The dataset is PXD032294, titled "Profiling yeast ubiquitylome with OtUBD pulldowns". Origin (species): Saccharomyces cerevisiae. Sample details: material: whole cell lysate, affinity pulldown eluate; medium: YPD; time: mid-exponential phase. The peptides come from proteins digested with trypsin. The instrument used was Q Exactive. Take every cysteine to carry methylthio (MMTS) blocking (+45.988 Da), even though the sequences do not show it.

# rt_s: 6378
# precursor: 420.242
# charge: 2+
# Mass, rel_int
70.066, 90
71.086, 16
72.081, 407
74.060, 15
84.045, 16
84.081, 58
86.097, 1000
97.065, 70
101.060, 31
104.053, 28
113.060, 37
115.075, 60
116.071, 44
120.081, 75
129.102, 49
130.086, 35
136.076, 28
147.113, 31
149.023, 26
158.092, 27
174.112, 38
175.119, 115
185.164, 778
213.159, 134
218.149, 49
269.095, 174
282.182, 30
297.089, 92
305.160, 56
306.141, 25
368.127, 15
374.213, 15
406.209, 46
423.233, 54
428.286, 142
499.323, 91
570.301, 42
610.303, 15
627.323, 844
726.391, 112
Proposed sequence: LVGFTFR
How sure: 0.99
Mods: none; Formula: C41H62N10O9; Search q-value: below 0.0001
Fragment assignments: y1 at 175.12, y3 at 423.23, y4 at 570.30, y5 at 627.32, y6 at 726.39, b2 at 213.16, y1-NH3 at 158.09, y2-NH3 at 305.16, y3-NH3 at 406.21, a2 at 185.16, internal GFT at 306.14, immonium V at 72.08, immonium T at 74.06, immonium L/I at 86.10, immonium F at 120.08